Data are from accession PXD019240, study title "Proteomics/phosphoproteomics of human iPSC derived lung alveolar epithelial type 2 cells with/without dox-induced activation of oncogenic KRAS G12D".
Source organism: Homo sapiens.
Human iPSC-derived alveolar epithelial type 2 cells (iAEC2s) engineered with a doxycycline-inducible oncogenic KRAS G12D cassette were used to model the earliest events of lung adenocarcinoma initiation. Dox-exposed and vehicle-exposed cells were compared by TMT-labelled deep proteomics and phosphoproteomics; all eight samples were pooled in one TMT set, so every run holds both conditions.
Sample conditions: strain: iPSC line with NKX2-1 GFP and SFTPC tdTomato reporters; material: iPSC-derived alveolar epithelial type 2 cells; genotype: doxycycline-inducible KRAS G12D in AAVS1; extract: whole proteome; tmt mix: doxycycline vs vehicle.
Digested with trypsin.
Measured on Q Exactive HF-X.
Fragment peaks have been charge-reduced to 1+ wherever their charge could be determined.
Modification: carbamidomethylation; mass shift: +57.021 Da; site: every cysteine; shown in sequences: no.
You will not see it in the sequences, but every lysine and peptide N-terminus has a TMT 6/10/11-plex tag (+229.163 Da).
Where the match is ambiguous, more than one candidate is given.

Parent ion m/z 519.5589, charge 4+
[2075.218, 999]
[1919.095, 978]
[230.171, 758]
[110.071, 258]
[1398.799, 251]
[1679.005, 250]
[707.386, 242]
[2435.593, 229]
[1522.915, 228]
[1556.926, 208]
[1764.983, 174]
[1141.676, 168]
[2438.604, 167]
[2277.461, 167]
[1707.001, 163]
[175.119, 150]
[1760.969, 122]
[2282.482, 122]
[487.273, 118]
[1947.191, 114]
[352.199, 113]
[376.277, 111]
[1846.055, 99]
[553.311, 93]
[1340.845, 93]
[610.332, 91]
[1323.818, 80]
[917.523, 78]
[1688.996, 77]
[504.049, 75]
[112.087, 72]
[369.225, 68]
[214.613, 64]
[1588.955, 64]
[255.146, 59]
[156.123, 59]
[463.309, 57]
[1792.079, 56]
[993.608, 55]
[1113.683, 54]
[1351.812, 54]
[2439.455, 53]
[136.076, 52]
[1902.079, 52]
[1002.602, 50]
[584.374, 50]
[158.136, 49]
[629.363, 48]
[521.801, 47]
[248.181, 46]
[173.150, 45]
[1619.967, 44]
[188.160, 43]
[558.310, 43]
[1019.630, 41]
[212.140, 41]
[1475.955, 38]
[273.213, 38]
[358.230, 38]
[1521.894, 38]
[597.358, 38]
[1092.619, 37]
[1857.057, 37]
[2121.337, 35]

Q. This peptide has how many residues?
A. A total of 16 residues.

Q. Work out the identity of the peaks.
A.
- 175.119: y1
- 369.225: y3
- 553.311: y5
- 610.332: y6
- 707.386: y7
- 917.523: y9
- 1588.955: y13
- 358.230: b2
- 487.273: b3
- 558.310: b4
- 1002.602: b6
- 1522.915: b11
- 1619.967: b12
- 1707.001: b13
- 255.146: y2-NH3
- 352.199: y3-NH3
- 1141.676: b7-NH3
- 1351.812: b9-NH3
- 1688.996: b13-H2O
- 273.213: a1
- 1679.005: a13
- 2075.218: precursor
- 112.087: Imm-R-NH3
- 230.171: cleaved tag

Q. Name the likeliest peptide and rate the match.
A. {"AGEASKRPLPGPSPPR": "very strong, 99%"}

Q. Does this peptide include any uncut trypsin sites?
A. 1: after K6.

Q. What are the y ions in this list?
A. y1, y3, y5, y6, y7, y9 and y13.

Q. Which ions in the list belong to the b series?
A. b2, b3, b4, b6, b11, b12 and b13.

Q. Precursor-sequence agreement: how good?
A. Using the theoretical m/z of 519.5586, one obtains an error of +0.6 ppm.